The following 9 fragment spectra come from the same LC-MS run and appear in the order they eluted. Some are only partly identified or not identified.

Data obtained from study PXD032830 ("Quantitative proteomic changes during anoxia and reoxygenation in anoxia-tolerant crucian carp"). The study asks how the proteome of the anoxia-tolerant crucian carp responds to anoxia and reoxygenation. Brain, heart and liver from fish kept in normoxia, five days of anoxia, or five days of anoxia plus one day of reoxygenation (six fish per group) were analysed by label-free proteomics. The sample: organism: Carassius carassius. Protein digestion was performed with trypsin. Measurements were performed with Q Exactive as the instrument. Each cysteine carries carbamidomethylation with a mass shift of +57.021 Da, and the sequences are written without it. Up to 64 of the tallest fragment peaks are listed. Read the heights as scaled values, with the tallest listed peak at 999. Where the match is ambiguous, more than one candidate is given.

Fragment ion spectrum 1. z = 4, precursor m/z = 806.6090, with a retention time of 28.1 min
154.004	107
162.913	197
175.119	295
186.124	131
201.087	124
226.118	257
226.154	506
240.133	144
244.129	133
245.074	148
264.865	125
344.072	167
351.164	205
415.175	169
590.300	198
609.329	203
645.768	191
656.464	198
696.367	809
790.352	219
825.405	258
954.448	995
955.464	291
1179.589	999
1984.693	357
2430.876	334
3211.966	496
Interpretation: AEDKSDEASGPEHTTSDSEAPKEESSFSLR
Confidence: tentative
Peak identities: 1179.589 (y(10)), 954.448 (y(8)), 696.367 (y(6)), 226.154 (internal PK), 175.119 (y(1)), 825.405 (y(7)), 609.329 (y(5)), 590.300 (y(10)++), 245.074 (internal ED), 244.129 (internal DK), 201.087 (b(2))

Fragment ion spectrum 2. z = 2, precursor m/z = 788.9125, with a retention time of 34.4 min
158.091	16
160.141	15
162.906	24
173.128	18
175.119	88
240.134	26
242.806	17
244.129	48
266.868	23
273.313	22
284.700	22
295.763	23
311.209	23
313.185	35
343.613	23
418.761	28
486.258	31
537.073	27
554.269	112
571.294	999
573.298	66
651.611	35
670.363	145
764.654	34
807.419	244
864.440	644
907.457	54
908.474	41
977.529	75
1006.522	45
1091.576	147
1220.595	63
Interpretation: VGSLENIGHVPGGGQR
Confidence: confident
Chemical formula: C66H109N23O22
Bonds covered: 9 of 15
Residues the ladder does not order: V1-S3, P11-Q15
Peak identities: 571.294 (y(6)), 864.440 (y(9)), 807.419 (y(8)), 1091.576 (y(11)), 670.363 (y(7)), 554.269 (y(6)-NH3), 175.119 (y(1)), 977.529 (y(10)), 1220.595 (y(12)), 907.457 (b(9)), 244.129 (b(3)), 1006.522 (b(10)), 486.258 (b(5)), 158.091 (y(1)-NH3)

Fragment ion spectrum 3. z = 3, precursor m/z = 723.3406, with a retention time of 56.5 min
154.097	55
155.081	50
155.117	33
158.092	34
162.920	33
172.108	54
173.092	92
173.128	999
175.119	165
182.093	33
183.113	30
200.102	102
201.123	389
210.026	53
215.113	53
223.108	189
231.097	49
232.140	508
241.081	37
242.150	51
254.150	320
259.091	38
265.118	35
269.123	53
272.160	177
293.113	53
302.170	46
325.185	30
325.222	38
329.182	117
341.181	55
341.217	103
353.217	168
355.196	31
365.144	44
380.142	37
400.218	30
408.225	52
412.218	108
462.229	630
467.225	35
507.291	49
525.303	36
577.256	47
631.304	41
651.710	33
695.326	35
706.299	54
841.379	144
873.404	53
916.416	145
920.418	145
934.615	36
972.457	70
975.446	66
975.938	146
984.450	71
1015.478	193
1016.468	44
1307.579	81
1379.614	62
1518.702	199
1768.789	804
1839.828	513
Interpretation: SLQASYEEEVVAREDTEGR
Confidence: confident
Chemical formula: C89H142N26O37
Bonds covered: 12 of 18
Residues the ladder does not order: S1-L2, E8-V11, A12-R13, T16-E17
Peak identities: 173.128 (a(2)), 1768.789 (y(15)), 462.229 (y(4)), 1839.828 (y(16)), 232.140 (y(2)), 201.123 (b(2)), 1518.702 (y(13)), 1015.478 (y(9)-NH3), 223.108 (y(4)-NH3++), 175.119 (y(1)), 975.938 (y(17)-NH3++), 916.416 (y(8)-NH3), 920.418 (y(16)++), 841.379 (y(14)++), 329.182 (b(3)), 200.102 (internal QA), 984.450 (y(17)++), 975.446 (y(17)-H2O++), 706.299 (y(6)), 172.108 (internal QA-CO), 293.113 (internal YE), 215.113 (y(2)-NH3), 242.150 (internal LQ), 231.097 (internal TE), 577.256 (y(5)), 259.091 (internal EE), 241.081 (internal EE-H2O), 380.142 (internal SYE), 695.326 (y(12)++), 265.118 (internal YE-CO), 467.225 (y(8)++), 158.092 (y(1)-NH3), 400.218 (b(4)), 183.113 (b(2)-H2O)

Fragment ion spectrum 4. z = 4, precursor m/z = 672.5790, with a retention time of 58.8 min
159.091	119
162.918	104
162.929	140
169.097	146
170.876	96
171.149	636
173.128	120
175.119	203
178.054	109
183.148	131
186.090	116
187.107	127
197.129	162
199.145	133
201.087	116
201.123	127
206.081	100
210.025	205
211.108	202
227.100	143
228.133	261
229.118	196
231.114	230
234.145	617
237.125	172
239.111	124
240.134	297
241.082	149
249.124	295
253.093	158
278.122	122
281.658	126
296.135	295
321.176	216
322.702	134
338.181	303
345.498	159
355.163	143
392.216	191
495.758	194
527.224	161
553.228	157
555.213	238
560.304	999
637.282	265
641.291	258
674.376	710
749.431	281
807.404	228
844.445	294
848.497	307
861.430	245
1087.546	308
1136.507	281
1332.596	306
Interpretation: VQFEEADQKLLLHDCTAEPAASSK
Confidence: fairly confident
Chemical formula: C115H183N31O41S
Bonds covered: 8 of 23
Residues the ladder does not order: V1-Q2, F3-L12, D14-C15, T16-E18, P19-A20, S23-K24
Peak identities: 560.304 (y(6)), 234.145 (y(2)), 240.134 (internal PAA), 1136.507 (y(11)), 637.282 (y(12)++), 228.133 (b(2)), 861.430 (y(9)), 321.176 (y(3)), 211.108 (b(2)-NH3), 392.216 (y(4))

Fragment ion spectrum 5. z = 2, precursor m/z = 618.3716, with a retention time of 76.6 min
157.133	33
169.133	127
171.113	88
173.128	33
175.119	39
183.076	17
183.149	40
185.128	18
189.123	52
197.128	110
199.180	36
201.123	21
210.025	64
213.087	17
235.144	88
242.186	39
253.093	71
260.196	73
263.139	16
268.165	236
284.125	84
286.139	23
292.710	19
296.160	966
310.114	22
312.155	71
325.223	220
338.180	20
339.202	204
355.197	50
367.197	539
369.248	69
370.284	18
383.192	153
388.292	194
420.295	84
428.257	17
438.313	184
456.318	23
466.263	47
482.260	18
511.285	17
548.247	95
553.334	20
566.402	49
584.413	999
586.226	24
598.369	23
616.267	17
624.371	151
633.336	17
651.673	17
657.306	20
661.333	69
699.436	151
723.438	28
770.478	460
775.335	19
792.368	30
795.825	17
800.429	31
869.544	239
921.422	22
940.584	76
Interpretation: [Gln->pyro-Glu]-QALAVADPVKLK
Confidence: confident
Chemical formula: C57H98N14O16
Bonds covered: 8 of 11
Residues the ladder does not order: Q1-A2, P8-V9, L11-K12
Peak identities: 584.413 (y(5)), 296.160 (b(3)), 367.197 (b(4)), 770.478 (y(7)), 869.544 (y(8)), 268.165 (a(3)), 325.223 (internal PVK), 339.202 (a(4)), 388.292 (y(3)), 383.192 (internal VADP), 699.436 (y(6)), 169.133 (internal PV-CO), 197.128 (internal PV), 171.113 (internal AV), 284.125 (internal ADP), 940.584 (y(9)), 260.196 (y(2)), 312.155 (internal DPV), 466.263 (b(5)), 242.186 (y(2)-H2O), 157.133 (internal AL-CO), 286.139 (internal VAD), 185.128 (internal AL), 370.284 (y(3)-H2O), 213.087 (internal DP), 183.076 (b(2))

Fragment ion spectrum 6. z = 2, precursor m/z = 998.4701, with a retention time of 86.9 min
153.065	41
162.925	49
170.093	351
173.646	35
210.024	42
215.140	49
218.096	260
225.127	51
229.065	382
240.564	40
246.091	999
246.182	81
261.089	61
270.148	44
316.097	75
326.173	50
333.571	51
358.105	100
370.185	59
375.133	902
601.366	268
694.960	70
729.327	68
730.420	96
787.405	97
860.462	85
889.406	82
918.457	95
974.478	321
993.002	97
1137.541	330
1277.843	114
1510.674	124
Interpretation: NMEIGNSLYDEEGANIVK
Confidence: fairly confident
Chemical formula: C84H134N22O32S
Bonds covered: 6 of 17
Residues the ladder does not order: N1-M2, I4-L8, D10-E12, G13-I16, V17-K18
Peak identities: 246.091 (b(2)), 375.133 (b(3)), 229.065 (b(2)-NH3), 1137.541 (y(10)), 974.478 (y(9)), 601.366 (y(6)), 218.096 (a(2)), 358.105 (b(3)-NH3), 246.182 (y(2)), 261.089 (internal ME)

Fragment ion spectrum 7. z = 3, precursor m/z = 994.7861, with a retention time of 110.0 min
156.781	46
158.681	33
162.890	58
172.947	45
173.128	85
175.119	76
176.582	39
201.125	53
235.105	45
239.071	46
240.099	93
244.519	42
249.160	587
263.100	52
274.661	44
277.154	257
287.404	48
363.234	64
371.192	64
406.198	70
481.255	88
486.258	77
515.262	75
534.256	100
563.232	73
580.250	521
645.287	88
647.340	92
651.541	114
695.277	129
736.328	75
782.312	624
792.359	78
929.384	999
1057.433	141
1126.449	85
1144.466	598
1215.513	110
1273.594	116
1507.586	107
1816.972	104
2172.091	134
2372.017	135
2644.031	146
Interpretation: YIEQIKSGQEDFESLASQFSDCSSAR
Confidence: fairly confident
Chemical formula: C126H192N34O48S
Bonds covered: 12 of 25
Residues the ladder does not order: Y1-I2, K6-L15, C22-A25
Peak identities: 929.384 (y(8)), 782.312 (y(7)), 1144.466 (y(10)), 249.160 (a(2)), 580.250 (y(5)), 277.154 (b(2)), 1057.433 (y(9)), 695.277 (y(6)), 1273.594 (b(11)-H2O), 1215.513 (y(11)), 534.256 (b(4)), 647.340 (b(5)), 173.128 (internal SL-CO), 1126.449 (y(10)-H2O), 175.119 (y(1)), 563.232 (y(5)-NH3), 406.198 (b(3)), 371.192 (internal IEQ), 201.125 (internal SL)

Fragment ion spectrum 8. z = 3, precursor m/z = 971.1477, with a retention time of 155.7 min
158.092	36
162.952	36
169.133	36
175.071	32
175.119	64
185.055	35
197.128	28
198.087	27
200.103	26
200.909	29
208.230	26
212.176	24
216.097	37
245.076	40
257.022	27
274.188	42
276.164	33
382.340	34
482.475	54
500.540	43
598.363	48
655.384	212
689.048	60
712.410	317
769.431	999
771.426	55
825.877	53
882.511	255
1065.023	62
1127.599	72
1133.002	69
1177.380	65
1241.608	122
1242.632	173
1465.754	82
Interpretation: DSSQDEIGASAILAAQLDDELGGGPVQVR
Confidence: fairly confident
Chemical formula: C121H199N35O48
Bonds covered: 8 of 28
Residues the ladder does not order: D1-L17, D18-E20, P25-Q27
Peak identities: 769.431 (y(8)), 712.410 (y(7)), 882.511 (y(9)), 655.384 (y(6)), 1241.608 (y(12)), 175.119 (y(1)), 598.363 (y(5)), 274.188 (y(2)), 245.076 (internal DE), 216.097 (internal SQ), 158.092 (y(1)-NH3), 169.133 (internal PV-CO), 185.055 (b(2)-H2O), 175.071 (a(2)), 197.128 (internal PV), 198.087 (internal SQ-H2O), 200.103 (internal AQ)

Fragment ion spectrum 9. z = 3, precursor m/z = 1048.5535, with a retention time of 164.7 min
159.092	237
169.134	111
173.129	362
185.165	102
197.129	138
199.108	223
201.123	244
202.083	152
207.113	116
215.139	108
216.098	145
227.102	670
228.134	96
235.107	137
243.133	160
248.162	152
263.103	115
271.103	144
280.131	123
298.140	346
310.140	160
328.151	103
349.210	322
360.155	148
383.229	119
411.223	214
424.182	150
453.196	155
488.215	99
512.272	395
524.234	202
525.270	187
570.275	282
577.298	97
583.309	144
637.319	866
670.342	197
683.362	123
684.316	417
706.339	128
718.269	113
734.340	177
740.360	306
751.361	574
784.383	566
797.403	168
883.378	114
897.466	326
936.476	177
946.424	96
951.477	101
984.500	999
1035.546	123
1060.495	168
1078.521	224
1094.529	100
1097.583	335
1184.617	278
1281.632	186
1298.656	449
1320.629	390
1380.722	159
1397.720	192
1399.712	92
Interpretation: SIPEPEAINPETLELLVNSISINSAYTTK
Confidence: confident
Chemical formula: C139H227N33O49
Bonds covered: 14 of 28
Residues the ladder does not order: S1-I2, P3-N9, P10-L16, T28-K29
Peak identities: 984.500 (y(9)), 637.319 (internal PEPEAI), 784.383 (y(7)), 1298.656 (y(12)), 512.272 (y(4)), 173.129 (a(2)), 298.140 (internal PEA), 1097.583 (y(10)), 897.466 (y(8)), 349.210 (y(3)), 570.275 (internal PETLE), 1184.617 (y(11)), 201.123 (b(2)), 411.223 (internal PEAI), 524.234 (internal PEPEA), 670.342 (y(6)), 1397.720 (y(13)), 525.270 (internal PEAIN), 1281.632 (y(12)-NH3), 310.140 (internal PET-H2O), 453.196 (internal PEPE), 248.162 (y(2)), 583.309 (y(5)), 706.339 (b(7)-H2O), 280.131 (internal PEA-H2O), 683.362 (internal PETLEL), 328.151 (internal PET), 951.477 (b(9))